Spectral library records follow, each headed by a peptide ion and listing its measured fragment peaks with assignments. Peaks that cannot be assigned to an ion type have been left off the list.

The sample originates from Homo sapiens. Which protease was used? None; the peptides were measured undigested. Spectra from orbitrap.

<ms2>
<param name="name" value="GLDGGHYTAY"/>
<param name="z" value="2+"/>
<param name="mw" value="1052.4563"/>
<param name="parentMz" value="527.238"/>
<mz_values>74.06 86.10 110.07 136.08 143.12 171.11 173.09 182.08 229.12 253.12 286.14 301.13 367.14 415.17 509.25 537.24 768.33 783.34 801.36 854.37 872.40 883.36</mz_values>
<intensity_values>13 71 20 42 100 20 5 52 3 6 4 4 20 3 3 4 3 4 4 4 3 5</intensity_values>
<ion>"immonium T" "immonium L/I" "immonium H" "immonium Y" "a2" "b2" "internal TA" "y1" "internal LD" "y2" "b3" "internal HY" "internal DGGH" "internal GGHY" "a6" "b6" "y7" "b8-H2O" "b8" "b9-H2O" "b9" "y8"</ion>
</ms2>
How sure: near certain, 99%

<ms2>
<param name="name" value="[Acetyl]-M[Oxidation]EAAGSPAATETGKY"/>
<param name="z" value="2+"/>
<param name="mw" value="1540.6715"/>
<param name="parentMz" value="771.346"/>
<mz_values>162.06 173.09 190.05 201.09 240.13 254.11 255.10 272.12 287.17 310.18 319.10 326.14 341.18 362.14 367.20 372.12 390.13 461.17 468.25 469.24 470.23 518.19 571.27 597.29 605.22 698.34 769.38 840.41 919.45 937.46 1024.50 1063.51 1081.52 1134.55 1152.56 1223.59 1352.64</mz_values>
<intensity_values>5 3 100 6 5 3 13 7 6 5 80 5 4 3 8 7 83 24 15 5 6 11 4 12 6 18 11 3 7 68 15 11 58 8 41 12 13</intensity_values>
<ion>"a1" "internal AT" "b1" "internal EA" "internal PAA" "internal EAA-H2O" "b2-CH4SO" "internal EAA" "internal TGK" "y2" "b2" "b3-CH4SO" "internal PAAT" "a3" "y3" "b3-H2O" "b3" "b4" "y4" "y9++" "internal PAATE" "b5" "internal PAATET" "y5" "b6" "y6" "y7" "y8" "y9-H2O" "y9" "y10" "y11-H2O" "y11" "y12-H2O" "y12" "y13" "y14"</ion>
</ms2>
How sure: near certain, 99%

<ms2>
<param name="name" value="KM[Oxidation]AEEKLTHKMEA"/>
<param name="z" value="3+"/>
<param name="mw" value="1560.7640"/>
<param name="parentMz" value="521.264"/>
<mz_values>110.07 201.09 212.14 358.67 367.21 414.72 415.22 478.24 498.25 515.59 541.26 605.26 606.83 608.30 615.29 643.83 669.35 672.34 716.34 733.35 829.42 1020.54 1068.56 1084.55 1148.64 1197.59 1325.65 1369.68 1472.72</mz_values>
<intensity_values>34 86 31 29 22 17 26 47 27 20 18 25 21 16 56 42 24 21 100 22 18 32 34 64 22 31 20 73 29</intensity_values>
<ion>"immonium H" "y2-H2O" "b2-CH4SO" "y6++" "internal THK" "b7-H2O++" "y7++" "y4" "internal THKM" "p-NH3+++" "b5-CH4SO" "b5" "b10++" "y10++" "y5" "y11++" "b6-CH4SO" "b11++" "y6" "b6" "y7" "b9-CH4SO" "y9-H2O" "b9" "b10-CH4SO" "y10-H2O" "b11-H2O" "y12-CH4SO" "b12"</ion>
</ms2>
How sure: near certain, 99%

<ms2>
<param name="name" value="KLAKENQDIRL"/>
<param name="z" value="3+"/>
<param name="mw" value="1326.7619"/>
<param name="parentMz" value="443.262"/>
<mz_values>102.06 225.16 288.20 296.20 313.22 401.29 499.77 516.31 535.28 543.80 591.83 644.38 741.39 758.42 869.45 870.43 887.46 910.47 1015.56 1199.67</mz_values>
<intensity_values>14 6 37 8 6 100 9 30 11 51 6 14 6 29 7 9 47 10 68 53</intensity_values>
<ion>"immonium E" "b2-NH3" "y2" "b3-NH3" "b3" "y3" "y8-NH3++" "y4" "y9-NH3++" "y9++" "y10-NH3++" "y5" "y6-NH3" "y6" "y7-H2O" "y7-NH3" "y7" "b8-NH3" "y8" "y10"</ion>
</ms2>
How sure: near certain, 99%

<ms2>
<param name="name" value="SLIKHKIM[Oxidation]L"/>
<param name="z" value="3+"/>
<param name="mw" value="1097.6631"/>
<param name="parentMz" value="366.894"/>
<mz_values>84.08 86.10 110.07 132.10 173.13 201.12 215.14 242.19 266.16 279.14 297.19 329.19 379.25 392.22 456.32 520.32 526.28 593.38 657.38 721.47 785.48 834.56 898.55 903.58</mz_values>
<intensity_values>15 77 6 8 100 11 4 8 12 4 4 6 7 2 2 6 2 15 22 22 24 18 18 12</intensity_values>
<ion>"immonium K-NH3" "immonium L/I" "immonium H" "y1" "a2" "b2" "y2-CH4SO" "internal IK" "internal KH" "y2" "y5-CH4SO++" "y5++" "internal IKH" "y3" "y4-CH4SO" "y4" "internal HKIM[Oxidation]" "y5-CH4SO" "y5" "y6-CH4SO" "y6" "y7-CH4SO" "y7" "b8-CH4SO"</ion>
</ms2>
How sure: very likely, 90%